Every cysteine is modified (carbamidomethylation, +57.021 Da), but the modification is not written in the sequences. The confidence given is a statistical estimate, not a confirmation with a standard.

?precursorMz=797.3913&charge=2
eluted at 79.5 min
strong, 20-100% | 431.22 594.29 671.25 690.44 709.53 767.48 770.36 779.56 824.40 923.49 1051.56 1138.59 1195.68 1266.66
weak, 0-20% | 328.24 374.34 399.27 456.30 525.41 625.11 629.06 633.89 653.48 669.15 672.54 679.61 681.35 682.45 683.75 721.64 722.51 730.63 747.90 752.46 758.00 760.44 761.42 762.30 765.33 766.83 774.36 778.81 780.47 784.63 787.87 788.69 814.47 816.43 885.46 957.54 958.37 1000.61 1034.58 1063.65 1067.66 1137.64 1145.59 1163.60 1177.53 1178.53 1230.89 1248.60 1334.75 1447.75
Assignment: VDIAGSQVDDYGNIK
ID confidence: 0.99
Formula: C68H108N18O26
Matched intensity: 67%
Bond coverage: 14 of 14
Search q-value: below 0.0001
From protein: Serine-aspartate repeat-containing protein E (sdrE, O86489)
Position in protein: 466-480
Taxon: Staphylococcus aureus
What each peak is:
y3+ +NIK 374.34
y4+ +G 431.22
y5+ +Y 594.29
y6+ +D 709.53
y7+ +D 824.40
y8+ +V 923.49
y9+ +Q 1051.56
y10+ +S 1138.59
y11+ +G 1195.68
y12+ +A 1266.66
y12++ 633.89
y13++ +I 690.44
y14++ +D 747.90
b3+ +VDI 328.24
b4+ +A 399.27
b5+ +G 456.30
b7+ +SQ 671.25
b8+ +V 770.36
b9+ +D 885.46
b10+ +D 1000.61
b11+ +Y 1163.60
b13+ +GN 1334.75
b14+ +I 1447.75
y9-NH3+ 1034.58
y11-H2O+ 1177.53
y12-H2O+ 1248.60
b6-H2O+ 525.41
b7-H2O+ 653.48
b8-H2O+ 752.46
b11-H2O+ 1145.59
precursor-H2O++ 788.69
y11-H2O+ isotope 1178.53

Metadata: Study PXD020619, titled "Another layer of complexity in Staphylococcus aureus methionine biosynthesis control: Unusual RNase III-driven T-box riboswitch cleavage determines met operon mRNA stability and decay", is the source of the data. The sample comes from Staphylococcus aureus subsp. aureus str. Newman. The enzyme used for digestion was trypsin. MS/MS fragmentation: CID. MS2 resolution: low (0.5 m/z tolerance).